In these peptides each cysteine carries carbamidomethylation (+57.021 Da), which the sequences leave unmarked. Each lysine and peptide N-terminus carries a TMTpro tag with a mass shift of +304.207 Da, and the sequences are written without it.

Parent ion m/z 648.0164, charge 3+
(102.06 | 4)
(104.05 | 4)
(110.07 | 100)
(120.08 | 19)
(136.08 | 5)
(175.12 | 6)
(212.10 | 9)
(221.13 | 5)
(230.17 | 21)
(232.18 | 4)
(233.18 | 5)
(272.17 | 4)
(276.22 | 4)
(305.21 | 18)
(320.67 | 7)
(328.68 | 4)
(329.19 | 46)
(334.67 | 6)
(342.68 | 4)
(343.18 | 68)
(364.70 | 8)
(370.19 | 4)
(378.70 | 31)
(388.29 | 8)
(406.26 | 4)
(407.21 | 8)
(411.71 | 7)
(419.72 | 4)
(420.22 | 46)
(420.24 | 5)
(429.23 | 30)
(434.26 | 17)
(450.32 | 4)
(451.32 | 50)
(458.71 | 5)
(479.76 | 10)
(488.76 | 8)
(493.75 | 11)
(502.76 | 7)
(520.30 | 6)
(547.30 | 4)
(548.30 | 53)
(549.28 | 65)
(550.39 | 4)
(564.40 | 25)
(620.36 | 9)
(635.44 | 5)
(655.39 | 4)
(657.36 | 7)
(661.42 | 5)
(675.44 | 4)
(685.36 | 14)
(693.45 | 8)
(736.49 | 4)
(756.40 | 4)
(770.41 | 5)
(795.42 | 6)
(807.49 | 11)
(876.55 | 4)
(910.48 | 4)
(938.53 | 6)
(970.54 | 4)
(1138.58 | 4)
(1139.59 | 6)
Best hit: ENHATFMNELK, confident
Mods: only the fixed ones
Calculated monoisotopic mass: 1941.0275 Da
Intensity explained: 63%
Bond coverage: 10 of 10
Residues whose order the peaks leave open: none
Fragment annotation: 451.32 y1 +K; 564.40 y2 +L; 693.45 y3 +E; 807.49 y4 +N; 938.53 y5 +M; 434.26 b1 +E; 548.30 b2 +N; 685.36 b3 +H; 343.18 b3(2+); 756.40 b4 +A; 378.70 b4(2+); 429.23 b5(2+) +T; 502.76 b6(2+) +F; 675.44 y3-18; 334.67 b3-17(2+); 370.19 b4-17(2+); 420.22 b5-18(2+); 493.75 b6-18(2+); 406.26 a1; 520.30 a2; 657.36 a3; 102.06 immonium E; 104.05 immonium M; 110.07 immonium H; 120.08 immonium F; 305.21 tag ion

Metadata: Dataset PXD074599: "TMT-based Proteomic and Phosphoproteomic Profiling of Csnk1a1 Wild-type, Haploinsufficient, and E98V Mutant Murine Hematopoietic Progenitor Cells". Sample origin: Mus musculus. Experimental condition: material: hematopoietic progenitor cells; extract: total proteome; mixed genotypes: Csnk1a1 wild type, heterozygous floxed, haploinsufficient, E98V mutant; fraction: 28. Cleavage enzyme: trypsin. Instrument and fragmentation method: Orbitrap Exploris 480, HCD.